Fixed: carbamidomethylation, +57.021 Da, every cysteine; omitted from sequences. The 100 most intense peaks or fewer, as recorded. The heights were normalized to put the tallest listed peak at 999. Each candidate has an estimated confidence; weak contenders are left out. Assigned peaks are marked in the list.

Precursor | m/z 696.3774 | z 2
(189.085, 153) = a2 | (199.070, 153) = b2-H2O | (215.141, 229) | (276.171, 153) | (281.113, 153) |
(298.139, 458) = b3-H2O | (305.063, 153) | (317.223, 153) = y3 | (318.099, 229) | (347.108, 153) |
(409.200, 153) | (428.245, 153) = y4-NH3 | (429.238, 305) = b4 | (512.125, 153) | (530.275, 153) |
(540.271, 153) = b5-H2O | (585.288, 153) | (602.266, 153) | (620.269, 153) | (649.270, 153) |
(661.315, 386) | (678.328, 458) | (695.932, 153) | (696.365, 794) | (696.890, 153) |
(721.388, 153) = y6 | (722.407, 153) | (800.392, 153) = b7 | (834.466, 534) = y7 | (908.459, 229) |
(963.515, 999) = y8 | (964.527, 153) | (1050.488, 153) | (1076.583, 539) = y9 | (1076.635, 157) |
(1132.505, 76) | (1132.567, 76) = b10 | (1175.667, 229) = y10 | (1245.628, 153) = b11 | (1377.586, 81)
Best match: DTVIELEFQGIK (0.99)
Chemical formula: C63H102N14O21; Monoisotopic mass: 1390.7344 Da; Mass error: +4.2 ppm; Matched intensity: 46%; Backbone bonds with an ion: 9 of 11; Stretches of unproven order: D1-T2, F8-Q9

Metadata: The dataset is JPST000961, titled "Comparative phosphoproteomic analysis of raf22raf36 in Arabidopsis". Organism(s): Arabidopsis thaliana. Digestion was done with trypsin. Mass spectrometer used: TripleTOF 5600.